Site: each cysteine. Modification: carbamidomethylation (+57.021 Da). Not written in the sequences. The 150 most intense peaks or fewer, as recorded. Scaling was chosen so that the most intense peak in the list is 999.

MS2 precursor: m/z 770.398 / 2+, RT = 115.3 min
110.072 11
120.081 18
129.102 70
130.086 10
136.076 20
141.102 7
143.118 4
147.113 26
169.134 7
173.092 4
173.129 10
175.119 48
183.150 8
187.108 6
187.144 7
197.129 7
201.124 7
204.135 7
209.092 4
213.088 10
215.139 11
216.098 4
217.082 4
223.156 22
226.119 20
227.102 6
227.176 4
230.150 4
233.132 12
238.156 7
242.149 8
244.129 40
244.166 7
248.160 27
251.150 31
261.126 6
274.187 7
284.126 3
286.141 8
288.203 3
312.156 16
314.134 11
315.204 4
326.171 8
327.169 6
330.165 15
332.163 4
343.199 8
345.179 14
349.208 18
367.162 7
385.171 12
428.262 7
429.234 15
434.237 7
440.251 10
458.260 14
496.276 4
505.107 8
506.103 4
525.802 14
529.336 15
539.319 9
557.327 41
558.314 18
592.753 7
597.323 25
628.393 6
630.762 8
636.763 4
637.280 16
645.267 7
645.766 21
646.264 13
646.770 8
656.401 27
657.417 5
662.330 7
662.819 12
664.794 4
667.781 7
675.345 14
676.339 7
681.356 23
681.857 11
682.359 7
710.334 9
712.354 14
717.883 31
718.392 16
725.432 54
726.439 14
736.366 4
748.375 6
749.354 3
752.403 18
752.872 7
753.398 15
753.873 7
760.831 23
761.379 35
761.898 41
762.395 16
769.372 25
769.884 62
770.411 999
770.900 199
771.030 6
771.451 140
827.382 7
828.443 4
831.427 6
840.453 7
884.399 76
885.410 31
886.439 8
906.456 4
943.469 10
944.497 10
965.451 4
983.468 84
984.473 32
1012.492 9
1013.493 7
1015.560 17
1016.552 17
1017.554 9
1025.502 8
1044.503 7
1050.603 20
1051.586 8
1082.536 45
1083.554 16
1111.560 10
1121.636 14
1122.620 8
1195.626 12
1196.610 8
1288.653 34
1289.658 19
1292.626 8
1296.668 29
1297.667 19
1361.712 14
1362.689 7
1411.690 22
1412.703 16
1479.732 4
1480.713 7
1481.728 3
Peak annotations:
- y1 +K, 147.113
- y2 +T, 248.160
- y3 +T, 349.208
- y4 +F, 496.276
- y5 +T, 597.323
- y6 +D, 712.354
- y7 +D, 827.382
- y8 +G, 884.399
- y9 +V, 983.468
- y10 +V, 1082.536
- y11 +L, 1195.626
- y12 +T, 1296.668
- y13 +D, 1411.690
- b2 +KD, 244.129
- b3 +T, 345.179
- b4 +L, 458.260
- b5 +V, 557.327
- b6 +V, 656.401
- b8 +GD, 828.443
- b9 +D, 943.469
- b10 +T, 1044.503
- b12 +FT, 1292.626
- y1-18, 129.102
- y1-17, 130.086
- y2-18, 230.150
- y9-18, 965.451
- b2-18, 226.119
- b2-17, 227.102
- b3-18, 327.169
- b4-18, 440.251
- b5-18, 539.319
- a5, 529.336
- parent-18(2+), 761.379
- parent-17(2+), 761.898
- internal TL-28, 187.144
- internal TL-18, 197.129
- internal TL, 215.139
- internal DT, 217.082
- internal DTL-18, 312.156
- internal DTL, 330.165
- internal DTLV, 429.234
- immonium F, 120.081
- parent-17(2+)+i, 762.395
- y9+i, 984.473
- y12+i, 1297.667
- y13+i, 1412.703
Proposed peptide: KDTLVVGDDTFTTK, 0.99
Modifications: none; Molecular formula: C67H110N16O25; Calculated mass: 1538.7828 Da; Backbone bonds with an ion: 13 of 13; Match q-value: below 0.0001; Precursor neutral mass: 1538.781 Da; Order not fixed by the main ion series: none

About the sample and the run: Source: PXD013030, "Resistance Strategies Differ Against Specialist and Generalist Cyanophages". Experimental condition: organism: Synechococcus; treatment: cyanophage infection. The digest was prepared with trypsin. Precursors were fragmented using HCD; instrument: Q Exactive.